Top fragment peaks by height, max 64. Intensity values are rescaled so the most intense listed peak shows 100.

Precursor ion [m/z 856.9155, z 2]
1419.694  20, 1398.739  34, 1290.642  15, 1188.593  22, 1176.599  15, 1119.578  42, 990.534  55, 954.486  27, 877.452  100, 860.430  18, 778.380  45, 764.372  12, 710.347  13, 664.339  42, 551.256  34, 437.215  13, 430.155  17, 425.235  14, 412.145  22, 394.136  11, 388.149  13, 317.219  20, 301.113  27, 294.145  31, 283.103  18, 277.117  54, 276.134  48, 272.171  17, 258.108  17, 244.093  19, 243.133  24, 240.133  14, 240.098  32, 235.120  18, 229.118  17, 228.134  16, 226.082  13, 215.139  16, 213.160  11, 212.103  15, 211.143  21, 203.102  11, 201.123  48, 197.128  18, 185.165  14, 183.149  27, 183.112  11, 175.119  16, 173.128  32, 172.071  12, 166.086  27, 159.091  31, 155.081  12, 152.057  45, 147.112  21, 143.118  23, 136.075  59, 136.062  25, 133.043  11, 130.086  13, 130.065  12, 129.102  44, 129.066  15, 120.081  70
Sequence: LGEHNINVLEGNEQF
Conf.: confident
Competing matches: -
PTMs: none
Chemical formula: C74H113N21O26
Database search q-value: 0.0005
Annotation:
1419.694  20 (b13+), 1398.739  34 (?), 1290.642  15 (b12+), 1188.593  22 (?), 1176.599  15 (b11+), 1119.578  42 (b10+), 990.534  55 (b9+), 954.486  27 (?), 877.452  100 (b8+), 860.430  18 (b8-NH3+), 778.380  45 (b7+), 764.372  12 (?), 710.347  13 (b13++), 664.339  42 (b6+), 551.256  34 (b5+), 437.215  13 (b4+), 430.155  17 (internal EGNE), 425.235  14 (?), 412.145  22 (?), 394.136  11 (?), 388.149  13 (?), 317.219  20 (?), 301.113  27 (internal EGN), 294.145  31 (y2+), 283.103  18 (internal EGN-H2O), 277.117  54 (y2-NH3+), 276.134  48 (y2-H2O+), 272.171  17 (?), 258.108  17 (?), 244.093  19 (?), 243.133  24 (?), 240.133  14 (?), 240.098  32 (?), 235.120  18 (?), 229.118  17 (?), 228.134  16 (?), 226.082  13 (?), 215.139  16 (?), 213.160  11 (?), 212.103  15 (?), 211.143  21 (?), 203.102  11 (?), 201.123  48 (?), 197.128  18 (?), 185.165  14 (?), 183.149  27 (?), 183.112  11 (?), 175.119  16 (?), 173.128  32 (?), 172.071  12 (?), 166.086  27 (y1+), 159.091  31 (?), 155.081  12 (?), 152.057  45 (?), 147.112  21 (?), 143.118  23 (a2+), 136.075  59 (?), 136.062  25 (?), 133.043  11 (?), 130.086  13 (?), 130.065  12 (?), 129.102  44 (?), 129.066  15 (?), 120.081  70 (Imm-F)

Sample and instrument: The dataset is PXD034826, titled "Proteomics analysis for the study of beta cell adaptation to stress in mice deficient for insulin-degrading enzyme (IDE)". Source organism: Mus musculus. Conditions of this sample: strain: NOD; material: pancreatic islets. Proteins were subjected to digestion with trypsin. Instrument: timsTOF. Fragment m/z values are singly charged equivalents where a charge could be assigned, and as recorded otherwise.